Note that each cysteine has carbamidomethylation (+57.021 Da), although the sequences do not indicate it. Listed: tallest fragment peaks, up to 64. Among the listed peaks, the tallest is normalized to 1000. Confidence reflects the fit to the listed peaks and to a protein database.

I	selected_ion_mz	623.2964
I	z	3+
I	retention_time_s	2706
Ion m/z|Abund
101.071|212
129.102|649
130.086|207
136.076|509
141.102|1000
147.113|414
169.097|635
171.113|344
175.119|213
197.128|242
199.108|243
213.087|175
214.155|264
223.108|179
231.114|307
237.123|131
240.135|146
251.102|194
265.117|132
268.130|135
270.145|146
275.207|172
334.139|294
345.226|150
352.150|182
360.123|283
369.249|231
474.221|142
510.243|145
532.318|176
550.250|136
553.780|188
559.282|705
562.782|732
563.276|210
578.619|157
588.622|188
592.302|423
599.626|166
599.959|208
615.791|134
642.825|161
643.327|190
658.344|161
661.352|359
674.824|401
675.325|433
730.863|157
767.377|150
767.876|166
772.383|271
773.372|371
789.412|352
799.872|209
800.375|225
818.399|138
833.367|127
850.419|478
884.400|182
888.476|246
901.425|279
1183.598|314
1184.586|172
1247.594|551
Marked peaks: 147.113 y1 +K; 275.207 y2 +K; 661.352 y5 +EEQ; 789.412 y6 +Q; 888.476 y7 +V; 1247.594 y10 +PDM[Oxidation]; 674.824 y11^2 +T; 799.872 y13^2 +SY; 169.097 b2 +AP; 270.145 b3 +T; 833.367 b8; 129.102 y1-H2O; 130.086 y1-NH3; 772.383 y6-NH3; 1183.598 y10-CH4SO; 615.791 y10-NH3^2; 642.825 y11-CH4SO^2; 767.876 y13-CH4SO^2; 141.102 a2; 334.139 int. TSY-H2O; 352.150 int. TSY; 360.123 int. PDM[Oxidation]; 550.250 int. PTSYT; 101.071 immonium Q; 136.076 immonium Y; 643.327 y11-CH4SO^2 M+1; 675.325 y11^2 M+1; 800.375 y13^2 M+1
Interpretation: APTSYTPDM[Oxidation]VQEEQKK
Chance of being right: 99%
Could also be: none
Formula: C79H126N20O30S
Monoisotopic mass: 1866.8669 Da
Error: +0.2 ppm
Explained intensity: 51%
Bonds covered: 10 of 15
Source protein: Transmembrane 6 superfamily member 2 (Tm6sf2, Q8R1J1)
Location: 195-210
Organism: Mus musculus

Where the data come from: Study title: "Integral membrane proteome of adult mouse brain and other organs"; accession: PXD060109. Sample source (organism): Mus musculus. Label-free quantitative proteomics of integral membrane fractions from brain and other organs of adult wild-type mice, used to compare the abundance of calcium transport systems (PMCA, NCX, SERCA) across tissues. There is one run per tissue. Recorded for this sample: genotype: wild type; material: intestine; extract: integral membrane fraction (carbonate-extracted); time: adult. Peptides were generated by digestion with trypsin.